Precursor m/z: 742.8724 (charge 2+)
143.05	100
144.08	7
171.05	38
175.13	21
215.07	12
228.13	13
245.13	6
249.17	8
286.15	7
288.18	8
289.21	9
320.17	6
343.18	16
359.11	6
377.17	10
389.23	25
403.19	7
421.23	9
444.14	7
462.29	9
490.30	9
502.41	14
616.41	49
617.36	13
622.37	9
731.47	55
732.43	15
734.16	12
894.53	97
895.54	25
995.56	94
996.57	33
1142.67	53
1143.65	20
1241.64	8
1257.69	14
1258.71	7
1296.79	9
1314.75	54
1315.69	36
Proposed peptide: GIGDFTYDNITIR, probability 0.99
PTMs: none
Chemical formula: C66H101N17O22
Calculated monoisotopic mass: 1483.7307 Da
Mass error: -0.3 ppm
Cleavages seen: 11 of 12
Peak labels:
143.05	a2
894.53	y7
995.56	y8
731.47	y6
1314.75	y11
1142.67	y9
616.41	y5
171.05	b2
1315.69	y11 M+1
996.57	y8 M+1
895.54	y7 M+1
389.23	y3
175.13	y1
1143.65	y9 M+1
343.18	b4
732.43	y6 M+1
1257.69	y10
502.41	y4
228.13	b3
617.36	y5 M+1
734.16	precursor-18^2
490.30	b5
462.29	a5
288.18	y2
1258.71	y10 M+1

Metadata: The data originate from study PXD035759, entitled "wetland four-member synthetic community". Conditions of this sample: organism: Ruminiclostridium cellulolyticum + Desulfovibrio vulgaris + Methanospirillum hungatei + Methanosaeta concilii; strain: H10 + Hildenborough + JF-1 + GP6; material: cells (quad-culture cell pellet); medium: modified VM medium with 10 g/L cellulose. Protease: trypsin. Setup: LTQ Orbitrap Elite, HCD. The fragment scans are low resolution (about ±0.5 m/z).